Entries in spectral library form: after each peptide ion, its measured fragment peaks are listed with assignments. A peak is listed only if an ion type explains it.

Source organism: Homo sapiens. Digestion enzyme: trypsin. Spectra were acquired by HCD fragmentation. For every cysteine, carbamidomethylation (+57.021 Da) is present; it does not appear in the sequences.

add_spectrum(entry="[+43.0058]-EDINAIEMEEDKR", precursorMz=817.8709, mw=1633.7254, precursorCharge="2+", mzs=[1234.571,1120.532,1049.493,936.410,809.359,807.363,731.852,699.334,676.332,674.335,617.791,586.246,547.286,515.213,401.167,373.173,343.163,303.214,288.083,259.094,243.135,229.119,228.135,215.138,201.123,175.119,173.056], intensities=[77,48,74,100,37,35,23,8,28,25,29,88,7,39,59,41,9,58,67,7,8,12,8,7,10,34,35], label=["y10","y9","y8","y7","p-NH3²⁺","y6","y12²⁺","b6","y5","y11²⁺","y10²⁺","b5","y4","b4","b3","a3","int DIN","y2","b2","int EE","int IE","int DI","int IN","int IE-CO","int DI-CO","y1","b1"])
Confidence: 0.99

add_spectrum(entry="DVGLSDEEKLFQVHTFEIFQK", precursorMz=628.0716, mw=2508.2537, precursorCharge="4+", mzs=[1063.046,1049.547,1032.528,1031.540,1019.518,912.487,811.434,765.734,760.399,712.377,709.363,709.030,664.369,535.325,525.280,516.274,515.226,461.153,422.241,389.217,332.110,276.136,275.172,272.125,258.145,257.162,249.125,239.115,215.104,203.067,187.109,171.114,147.113,143.119,130.087,129.103,120.082,110.072], intensities=[3,7,2,2,2,10,5,3,3,2,5,3,3,4,2,3,2,2,7,2,2,4,3,5,9,4,2,2,15,4,100,5,4,14,4,10,11,7], label=["y17²⁺","y8","y8-NH3","y8-H2O","y16²⁺","y7","y6","y19³⁺","y12-NH3²⁺","y11²⁺","y17³⁺ 13C","y17³⁺","y5","y4","y8²⁺","y8-H2O²⁺","int HTFE","int SDEE","y3","int LFQ","int SDE","int FQ","y2","b3","y2-NH3","y2-H2O","int TF","int HT","b2","int SD","a2","int GL","y1","int GL-CO","y1-NH3","y1-H2O","Imm-F","Imm-H"])
Confidence: 0.99

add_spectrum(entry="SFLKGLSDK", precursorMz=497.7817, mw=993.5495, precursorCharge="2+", mzs=[848.450,760.454,742.446,647.371,646.393,629.364,533.312,519.277,501.266,488.777,454.262,386.240,380.731,349.169,348.192,324.191,262.140,242.186,235.107,207.113,186.123,147.113,130.086,129.102,120.081], intensities=[9,49,5,47,4,7,2,61,9,6,11,2,16,13,6,5,10,9,50,100,3,22,18,52,11], label=["b8","y7","y7-H2O","y6","b6","b6-NH3","b5","y5","y5-H2O","p-H2O²⁺","y8²⁺","int KGLS","y7²⁺","y3","b3","y6²⁺","y2","int LK","b2","a2","int KG","y1","y1-NH3","y1-H2O","Imm-F"])
Confidence: 0.99

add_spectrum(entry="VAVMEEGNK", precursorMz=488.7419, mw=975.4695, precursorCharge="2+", mzs=[877.407,806.369,707.301,576.260,558.250,447.222,429.211,403.689,318.176,270.181,261.158,261.089,242.186,231.116,203.121], intensities=[60,100,89,42,5,18,5,4,19,10,4,3,4,4,12], label=["y8","y7","y6","y5","y5-H2O","y4","y4-H2O","y7²⁺","y3","b3","y2","int ME","a3","int VM","int VM-CO"])
Confidence: 0.99